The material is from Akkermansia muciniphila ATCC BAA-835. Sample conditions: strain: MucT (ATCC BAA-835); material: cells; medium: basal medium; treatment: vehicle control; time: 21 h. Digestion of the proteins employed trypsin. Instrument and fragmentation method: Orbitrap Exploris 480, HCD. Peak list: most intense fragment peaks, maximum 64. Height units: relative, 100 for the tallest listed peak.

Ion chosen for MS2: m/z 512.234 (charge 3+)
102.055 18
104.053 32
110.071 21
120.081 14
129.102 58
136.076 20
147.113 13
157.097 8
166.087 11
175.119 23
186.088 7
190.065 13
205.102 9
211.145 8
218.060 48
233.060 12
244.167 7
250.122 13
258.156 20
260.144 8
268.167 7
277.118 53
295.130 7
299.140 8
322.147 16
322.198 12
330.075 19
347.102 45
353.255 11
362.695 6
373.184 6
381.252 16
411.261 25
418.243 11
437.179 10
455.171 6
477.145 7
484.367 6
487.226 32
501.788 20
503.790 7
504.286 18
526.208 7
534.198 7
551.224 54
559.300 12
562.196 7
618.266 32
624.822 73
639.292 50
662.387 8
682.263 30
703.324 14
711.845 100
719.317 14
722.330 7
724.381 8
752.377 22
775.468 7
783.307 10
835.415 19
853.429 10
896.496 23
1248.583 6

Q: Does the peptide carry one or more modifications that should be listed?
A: Yes. To be listed: oxidation on M12.

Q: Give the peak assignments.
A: {"y1": 175.119, "y3": 437.179, "y4": 551.224, "y5": 682.263, "y6": 783.307, "b6": 639.292, "b7": 752.377, "b8": 853.429, "y2-CH4SO": 258.156, "y3-CH4SO": 373.184, "y4-CH4SO": 487.226, "y4-NH3": 534.198, "y5-CH4SO": 618.266, "y6-CH4SO": 719.317, "b8-H2O": 835.415, "a7": 724.381, "HMGE internal": 455.171, "immonium E": 102.055, "immonium M": 104.053, "immonium H": 110.071}

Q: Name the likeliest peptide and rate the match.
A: IAHMGELTMNDM(ox)R (firm, 99%)